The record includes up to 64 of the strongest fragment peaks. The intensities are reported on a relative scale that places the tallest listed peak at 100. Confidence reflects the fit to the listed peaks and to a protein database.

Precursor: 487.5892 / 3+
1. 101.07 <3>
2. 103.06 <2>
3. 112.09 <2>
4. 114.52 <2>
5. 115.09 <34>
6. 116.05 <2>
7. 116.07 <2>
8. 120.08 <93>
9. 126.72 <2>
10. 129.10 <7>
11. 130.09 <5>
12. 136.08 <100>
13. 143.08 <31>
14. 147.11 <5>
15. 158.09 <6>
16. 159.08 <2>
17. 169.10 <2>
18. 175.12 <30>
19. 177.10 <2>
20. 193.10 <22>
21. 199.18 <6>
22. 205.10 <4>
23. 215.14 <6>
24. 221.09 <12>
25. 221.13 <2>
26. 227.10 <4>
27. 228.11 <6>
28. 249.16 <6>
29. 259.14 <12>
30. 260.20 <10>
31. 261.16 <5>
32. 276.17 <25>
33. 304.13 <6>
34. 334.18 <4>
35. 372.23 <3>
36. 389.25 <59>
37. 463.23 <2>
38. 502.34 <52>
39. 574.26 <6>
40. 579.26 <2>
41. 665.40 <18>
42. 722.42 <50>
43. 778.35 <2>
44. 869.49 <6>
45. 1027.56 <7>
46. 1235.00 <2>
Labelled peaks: y1 175.12; y2 276.17; y3 389.25; y4 502.34; y5 665.40; y6 722.42; y7 869.49; y9 1027.56; b2 143.08; y1-NH3 158.09; y2-NH3 259.14; y3-NH3 372.23; b7-H2O 574.26; b9-H2O 778.35; a2 115.09; internal-GT 159.08; internal-FG-CO 177.10; internal-GY-CO 193.10; internal-FG 205.10; internal-IT 215.14; internal-GY 221.09; internal-GYL 334.18; immonium R-NH3 112.09; immonium F 120.08; immonium Y 136.08
First choice: AAAGYGTFGYLITR [high]
Mods: none
Elemental formula: C68H101N17O19
Precursor mass error: -0.1 ppm
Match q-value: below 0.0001
Neutral mass: 1459.746 Da
Order not shown by the fragments: A3-Y5, G6-T7

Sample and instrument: This sample is of Bacillus subtilis subsp. subtilis str. 168 origin. Sample details: strain: 168. Digestion was done with trypsin. Spectra were acquired on Q Exactive.